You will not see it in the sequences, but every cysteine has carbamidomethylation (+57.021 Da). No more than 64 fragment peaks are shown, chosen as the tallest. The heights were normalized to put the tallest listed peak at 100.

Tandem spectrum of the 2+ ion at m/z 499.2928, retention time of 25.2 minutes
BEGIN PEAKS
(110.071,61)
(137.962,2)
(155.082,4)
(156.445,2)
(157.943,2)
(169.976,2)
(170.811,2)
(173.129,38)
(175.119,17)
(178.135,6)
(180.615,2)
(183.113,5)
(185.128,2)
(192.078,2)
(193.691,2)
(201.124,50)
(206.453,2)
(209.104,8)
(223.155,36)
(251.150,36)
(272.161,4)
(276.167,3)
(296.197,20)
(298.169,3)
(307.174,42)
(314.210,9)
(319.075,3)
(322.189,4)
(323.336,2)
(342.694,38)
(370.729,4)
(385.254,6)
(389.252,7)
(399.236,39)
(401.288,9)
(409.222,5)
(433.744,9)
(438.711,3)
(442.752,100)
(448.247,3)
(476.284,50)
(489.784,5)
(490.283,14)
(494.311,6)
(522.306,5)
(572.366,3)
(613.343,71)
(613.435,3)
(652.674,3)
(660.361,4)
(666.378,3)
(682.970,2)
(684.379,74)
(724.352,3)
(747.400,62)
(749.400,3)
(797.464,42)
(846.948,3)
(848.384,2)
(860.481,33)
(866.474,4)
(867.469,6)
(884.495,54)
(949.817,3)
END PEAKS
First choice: ISLAHSLTR
Conf.: confident, 99%
Modified residues: none
Calculated mass: 996.5716 Da
Precursor error: -0.6 ppm
Explained intensity: 73%
Backbone bonds with an ion: 8 of 8
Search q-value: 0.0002
Taxon: Mus musculus
Neutral mass: 996.571 Da
Labelled peaks:
- 175.12: y1
- 276.17: y2
- 389.25: y3
- 476.28: y4
- 613.34: y5
- 307.17: y5^2
- 684.38: y6
- 342.69: y6^2
- 797.46: y7
- 399.24: y7^2
- 884.50: y8
- 442.75: y8^2
- 201.12: b2
- 314.21: b3
- 522.31: b5
- 298.17: y5-18^2
- 867.47: y8-17
- 433.74: y8-18^2
- 183.11: b2-18
- 296.20: b3-18
- 173.13: a2
- 494.31: a5
- 185.13: LA internal
- 209.10: AH internal
- 272.16: SLA internal
- 322.19: LAH internal
- 409.22: SLAH internal
- 110.07: immonium H

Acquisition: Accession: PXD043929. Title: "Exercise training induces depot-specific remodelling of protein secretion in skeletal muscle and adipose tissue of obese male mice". Species: Mus musculus. The sample: material: visceral (epididymal) adipose tissue explant secretome; treatment: exercise training; health: obese; medium: EX-CELL 325 PF CHO serum-free medium. Cleavage enzyme: trypsin.